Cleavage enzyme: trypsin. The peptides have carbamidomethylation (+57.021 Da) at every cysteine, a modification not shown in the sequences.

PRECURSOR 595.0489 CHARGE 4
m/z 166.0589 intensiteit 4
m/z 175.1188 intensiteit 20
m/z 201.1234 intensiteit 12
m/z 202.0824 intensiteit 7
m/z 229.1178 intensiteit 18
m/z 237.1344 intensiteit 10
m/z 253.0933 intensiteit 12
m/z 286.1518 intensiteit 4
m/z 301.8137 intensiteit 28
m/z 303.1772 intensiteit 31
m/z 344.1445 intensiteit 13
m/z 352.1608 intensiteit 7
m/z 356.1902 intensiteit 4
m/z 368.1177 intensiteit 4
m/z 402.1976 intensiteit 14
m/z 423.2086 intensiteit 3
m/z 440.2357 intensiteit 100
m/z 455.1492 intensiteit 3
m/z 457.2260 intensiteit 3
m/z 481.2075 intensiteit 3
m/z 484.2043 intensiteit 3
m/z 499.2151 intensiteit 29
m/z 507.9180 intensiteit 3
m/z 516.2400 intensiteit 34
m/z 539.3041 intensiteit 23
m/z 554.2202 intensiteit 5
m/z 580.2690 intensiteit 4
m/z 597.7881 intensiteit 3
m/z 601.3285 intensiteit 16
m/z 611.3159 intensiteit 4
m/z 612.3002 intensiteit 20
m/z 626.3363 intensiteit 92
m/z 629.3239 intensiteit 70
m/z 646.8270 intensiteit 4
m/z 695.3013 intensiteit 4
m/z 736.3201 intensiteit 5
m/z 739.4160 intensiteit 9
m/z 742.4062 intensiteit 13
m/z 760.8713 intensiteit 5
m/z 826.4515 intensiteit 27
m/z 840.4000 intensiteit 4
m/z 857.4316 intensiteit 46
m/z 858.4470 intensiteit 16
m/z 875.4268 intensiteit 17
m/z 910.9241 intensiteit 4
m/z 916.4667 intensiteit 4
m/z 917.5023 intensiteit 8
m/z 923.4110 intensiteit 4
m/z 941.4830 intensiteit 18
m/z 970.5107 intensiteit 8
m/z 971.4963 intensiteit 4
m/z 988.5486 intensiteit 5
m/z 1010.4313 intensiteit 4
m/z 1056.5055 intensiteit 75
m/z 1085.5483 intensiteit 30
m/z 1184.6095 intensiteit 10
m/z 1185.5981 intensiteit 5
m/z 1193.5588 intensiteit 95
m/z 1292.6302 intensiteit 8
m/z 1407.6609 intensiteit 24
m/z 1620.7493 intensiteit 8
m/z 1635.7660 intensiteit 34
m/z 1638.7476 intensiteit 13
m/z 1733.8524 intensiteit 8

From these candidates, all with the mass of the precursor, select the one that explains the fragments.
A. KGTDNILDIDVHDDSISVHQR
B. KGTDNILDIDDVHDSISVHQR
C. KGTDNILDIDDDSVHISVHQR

Option: A; peptide: KGTDNILDIDVHDDSISVHQR. Matched b and y ions stand at 24 for A, 21 for B and 19 for C.

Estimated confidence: 0.99
Interpreted peaks: 175.1188 = y1 | 201.1234 = internal SI | 229.1178 = internal LD | 237.1344 = internal VH | 253.0933 = internal HD | 286.1518 = y2-NH3 | 303.1772 = y2 | 344.1445 = internal DID | 352.1608 = internal DVH | 368.1177 = internal HDD | 402.1976 = b4 | 423.2086 = y3-NH3 | 440.2357 = y3 | 455.1492 = internal HDDS | 457.2260 = internal LDID | 499.2151 = b5-NH3 | 516.2400 = b5 | 539.3041 = y4 | 601.3285 = a6 | 611.3159 = b6-H2O | 612.3002 = b6-NH3 | 626.3363 = y5 | 629.3239 = b6 | 646.8270 = y11++ | 739.4160 = y6 | 742.4062 = b7 | 760.8713 = y13++ | 826.4515 = y7 | 840.4000 = b8-NH3 | 857.4316 = b8 | 910.9241 = b17-H2O++ | 941.4830 = y8 | 970.5107 = b9 | 1056.5055 = y9 | 1085.5483 = b10 | 1184.6095 = b11 | 1193.5588 = y10 | 1292.6302 = y11 | 1407.6609 = y12 | 1620.7493 = b15-H2O | 1635.7660 = y14 | 1638.7476 = b15